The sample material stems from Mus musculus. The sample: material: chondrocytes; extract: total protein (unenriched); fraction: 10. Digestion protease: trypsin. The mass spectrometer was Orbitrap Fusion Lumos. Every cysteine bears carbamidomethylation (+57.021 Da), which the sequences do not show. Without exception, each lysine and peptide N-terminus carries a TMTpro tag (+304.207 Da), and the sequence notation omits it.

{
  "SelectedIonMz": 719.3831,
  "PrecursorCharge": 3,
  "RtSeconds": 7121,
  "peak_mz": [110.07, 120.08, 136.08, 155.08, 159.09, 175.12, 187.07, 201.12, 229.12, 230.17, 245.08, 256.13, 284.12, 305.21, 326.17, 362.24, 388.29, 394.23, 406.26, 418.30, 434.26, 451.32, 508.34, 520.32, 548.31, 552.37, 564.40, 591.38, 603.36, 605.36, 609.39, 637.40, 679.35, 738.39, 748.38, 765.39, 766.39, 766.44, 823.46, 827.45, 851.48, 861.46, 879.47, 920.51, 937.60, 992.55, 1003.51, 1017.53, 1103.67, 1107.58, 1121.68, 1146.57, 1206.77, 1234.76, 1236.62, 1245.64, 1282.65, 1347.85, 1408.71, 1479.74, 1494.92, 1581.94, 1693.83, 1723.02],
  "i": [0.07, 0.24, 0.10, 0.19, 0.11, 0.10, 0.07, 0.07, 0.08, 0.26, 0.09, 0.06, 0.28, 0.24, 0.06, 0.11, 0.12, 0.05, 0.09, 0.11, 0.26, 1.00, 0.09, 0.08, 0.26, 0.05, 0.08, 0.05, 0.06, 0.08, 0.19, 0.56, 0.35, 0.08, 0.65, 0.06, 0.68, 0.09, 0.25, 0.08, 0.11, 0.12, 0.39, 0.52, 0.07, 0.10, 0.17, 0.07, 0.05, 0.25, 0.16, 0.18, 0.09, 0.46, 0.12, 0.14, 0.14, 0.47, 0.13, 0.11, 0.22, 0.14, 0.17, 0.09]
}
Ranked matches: {"GWMSILDEPGEWK": "99%"}
Mods: only the fixed ones | Calculated monoisotopic mass: 2155.1269 Da | Explained intensity: 59% | Source protein: TRIO and F-actin-binding protein (Triobp, Q99KW3) | Residues: 1445-1457 | Neutral mass: 2155.127 Da
Fragment annotation:
* 155.08 = int(PG)
* 159.09 = Imm-W
* 187.07 = int(GE)
* 201.12 = int(SI)
* 229.12 = int(LD)
* 245.08 = int(DE)
* 284.12 = int(EPG)
* 305.21 = intact tag
* 362.24 = b1+
* 451.32 = y1+
* 520.32 = a2+
* 548.31 = b2+
* 637.40 = y2+
* 679.35 = b3+
* 738.39 = a4+
* 748.38 = b4-H2O+
* 766.39 = b4+
* 766.44 = y3+
* 823.46 = y4+
* 851.48 = a5+
* 861.46 = b5-H2O+
* 879.47 = b5+
* 920.51 = y5+
* 992.55 = b6+
* 1107.58 = b7+
* 1146.57 = y7-H2O+
* 1236.62 = b8+